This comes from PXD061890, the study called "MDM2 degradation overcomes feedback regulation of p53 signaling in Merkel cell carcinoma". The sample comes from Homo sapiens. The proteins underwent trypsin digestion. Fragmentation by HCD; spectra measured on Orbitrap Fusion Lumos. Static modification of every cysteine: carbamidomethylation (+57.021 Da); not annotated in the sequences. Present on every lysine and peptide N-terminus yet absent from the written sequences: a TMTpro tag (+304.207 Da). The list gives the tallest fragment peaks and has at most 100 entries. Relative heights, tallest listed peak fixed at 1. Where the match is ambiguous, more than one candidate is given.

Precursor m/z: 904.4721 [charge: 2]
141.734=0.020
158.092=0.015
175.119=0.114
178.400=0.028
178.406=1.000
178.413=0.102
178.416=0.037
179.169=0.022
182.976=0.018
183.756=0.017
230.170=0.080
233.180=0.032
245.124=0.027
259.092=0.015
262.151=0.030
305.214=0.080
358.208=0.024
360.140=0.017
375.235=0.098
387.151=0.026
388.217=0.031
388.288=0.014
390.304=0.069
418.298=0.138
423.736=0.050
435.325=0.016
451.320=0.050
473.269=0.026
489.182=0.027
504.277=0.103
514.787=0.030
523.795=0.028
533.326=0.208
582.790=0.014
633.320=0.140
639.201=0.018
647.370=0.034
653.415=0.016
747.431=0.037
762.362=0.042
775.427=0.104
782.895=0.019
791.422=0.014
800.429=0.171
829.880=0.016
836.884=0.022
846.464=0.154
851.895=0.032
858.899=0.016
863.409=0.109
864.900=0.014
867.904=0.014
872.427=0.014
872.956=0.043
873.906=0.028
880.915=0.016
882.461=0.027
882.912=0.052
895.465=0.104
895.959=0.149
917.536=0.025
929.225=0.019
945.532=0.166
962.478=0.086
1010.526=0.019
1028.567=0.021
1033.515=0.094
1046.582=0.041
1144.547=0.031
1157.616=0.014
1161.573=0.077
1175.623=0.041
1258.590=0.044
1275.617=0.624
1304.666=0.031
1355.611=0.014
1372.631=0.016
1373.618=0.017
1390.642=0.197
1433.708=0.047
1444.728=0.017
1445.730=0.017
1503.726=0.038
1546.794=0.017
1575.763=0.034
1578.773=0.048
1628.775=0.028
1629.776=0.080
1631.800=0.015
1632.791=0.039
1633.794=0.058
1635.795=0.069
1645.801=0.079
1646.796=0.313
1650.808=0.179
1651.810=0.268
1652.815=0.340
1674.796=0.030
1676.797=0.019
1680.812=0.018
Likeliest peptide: LDNQAVTEEELSR 99%
Modified residues: only the fixed ones; Cleavages seen: 12 of 12; Protein: Cilia- and flagella-associated protein 410 (CFAP410, O43822); Protein's organism: Homo sapiens
Identified fragments: y11 = 1275.62; b2 = 533.33; y12 = 1390.64; b6 = 945.53; b5 = 846.46; p-NH3++ = 895.96; y5 = 633.32; b1 = 418.30; y1 = 175.12; y7 = 863.41; b4 = 775.43; p-H2O++ = 895.47; y4 = 504.28; y3 = 375.24; y9 = 1033.52; y8 = 962.48; whole tag = 305.21; y10 = 1161.57; a1 = 390.30; b10 = 1433.71; y11-NH3 = 1258.59; y6 = 762.36; b7 = 1046.58; b8 = 1175.62; a4 = 747.43; b3 = 647.37; y10-NH3 = 1144.55; b9 = 1304.67; y2 = 262.15; y2-NH3 = 245.12; int(TEEE) = 489.18; a6 = 917.54; y3-NH3 = 358.21; b7-H2O = 1028.57; b11 = 1546.79; y12-NH3 = 1373.62; int(TEE) = 360.14; y12-H2O = 1372.63; y1-NH3 = 158.09; int(EE) = 259.09; b8-H2O = 1157.62